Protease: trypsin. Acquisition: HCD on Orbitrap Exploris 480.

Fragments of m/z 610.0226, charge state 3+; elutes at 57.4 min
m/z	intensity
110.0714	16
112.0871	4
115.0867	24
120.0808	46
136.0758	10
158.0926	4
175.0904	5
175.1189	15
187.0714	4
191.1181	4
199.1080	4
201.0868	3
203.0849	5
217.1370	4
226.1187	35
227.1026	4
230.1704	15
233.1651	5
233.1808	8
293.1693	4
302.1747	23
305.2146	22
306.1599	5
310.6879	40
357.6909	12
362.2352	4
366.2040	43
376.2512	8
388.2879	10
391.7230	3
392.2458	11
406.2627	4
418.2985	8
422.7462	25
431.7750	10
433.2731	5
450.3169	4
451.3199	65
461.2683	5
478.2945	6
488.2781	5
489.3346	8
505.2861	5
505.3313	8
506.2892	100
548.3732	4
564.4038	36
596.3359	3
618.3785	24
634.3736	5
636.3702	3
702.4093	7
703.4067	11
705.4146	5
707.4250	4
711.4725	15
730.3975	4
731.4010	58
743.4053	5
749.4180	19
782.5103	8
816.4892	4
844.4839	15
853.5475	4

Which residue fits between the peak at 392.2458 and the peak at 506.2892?
A difference of 114.0434 is observed; it matches asparagine (N), residue mass 114.0429.

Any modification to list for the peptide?
Yes - a TMTpro tag on the N-terminus and a TMTpro tag on K11.

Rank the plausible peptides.
[TMTpro]-SNPQLMAAFIK[TMTpro]
How sure: 99%

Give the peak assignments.
506.2892 (b2); 451.3199 (y1); 731.4010 (b4); 120.0808 (F immonium); 564.4038 (y2); 226.1187 (internal-PQ); 305.2146 (cleaved tag); 844.4839 (b5); 711.4725 (y3); 703.4067 (a4); 392.2458 (b1); 782.5103 (y4); 478.2945 (a2); 203.0849 (internal-MA); 488.2781 (b2-H2O); 175.0904 (internal-MA-CO); 853.5475 (y5); 816.4892 (a5)

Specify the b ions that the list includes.
b1, b2, b4 and b5.